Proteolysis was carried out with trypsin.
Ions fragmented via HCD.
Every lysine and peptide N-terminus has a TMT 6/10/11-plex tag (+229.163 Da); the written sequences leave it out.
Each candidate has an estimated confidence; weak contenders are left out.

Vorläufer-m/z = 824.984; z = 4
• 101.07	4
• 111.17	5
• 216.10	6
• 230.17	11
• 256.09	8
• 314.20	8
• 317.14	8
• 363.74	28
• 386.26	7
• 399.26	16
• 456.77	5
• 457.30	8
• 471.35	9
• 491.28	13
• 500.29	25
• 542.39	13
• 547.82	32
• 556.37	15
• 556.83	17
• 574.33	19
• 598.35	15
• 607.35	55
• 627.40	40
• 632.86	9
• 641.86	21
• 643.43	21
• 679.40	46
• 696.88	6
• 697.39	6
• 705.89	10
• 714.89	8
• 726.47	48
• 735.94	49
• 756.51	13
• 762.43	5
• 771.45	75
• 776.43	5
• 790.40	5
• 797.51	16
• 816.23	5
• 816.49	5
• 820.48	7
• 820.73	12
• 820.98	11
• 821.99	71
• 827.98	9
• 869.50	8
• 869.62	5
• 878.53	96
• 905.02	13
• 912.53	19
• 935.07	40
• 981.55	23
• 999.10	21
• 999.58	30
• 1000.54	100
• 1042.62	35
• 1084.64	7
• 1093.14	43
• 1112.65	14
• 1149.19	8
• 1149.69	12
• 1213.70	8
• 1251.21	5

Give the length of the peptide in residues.
It contains 28 residues.

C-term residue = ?
That is arginine (R).

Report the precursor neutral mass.
It is 3295.907 Da, since (m/z − 1.00728) × 4 gives that value.

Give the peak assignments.
101.07 (Q immonium), 216.10 (internal SQ), 230.17 (intact tag), 317.14 (internal TSQ), 399.26 (internal LLTA), 457.30 (b2), 471.35 (internal IK), 542.39 (internal AIK), 556.37 (b3), 574.33 (y6), 627.40 (b4), 643.43 (internal TAIK), 679.40 (y11^2), 726.47 (b5), 735.94 (y12^2), 790.40 (y8), 797.51 (b6), 820.48 (parent-18^4), 820.73 (parent-17^4), 820.98 (parent-17^4 isotope), 821.99 (y14^2), 878.53 (y15^2), 912.53 (b7), 935.07 (y16^2), 981.55 (b8-18), 999.10 (y17^2), 1000.54 (y10), 1042.62 (y18^2), 1084.64 (y19-17^2), 1093.14 (y19^2), 1112.65 (b9), 1149.19 (b18^2), 1149.69 (y20^2), 1213.70 (b10)

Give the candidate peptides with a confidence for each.
NIVAVADSLTSQLLTAIKPLTDAAGLSR
P(correct): 90%

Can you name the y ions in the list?
y6, y8, y10, y11, y12, y14, y15, y16, y17, y18, y19 and y20.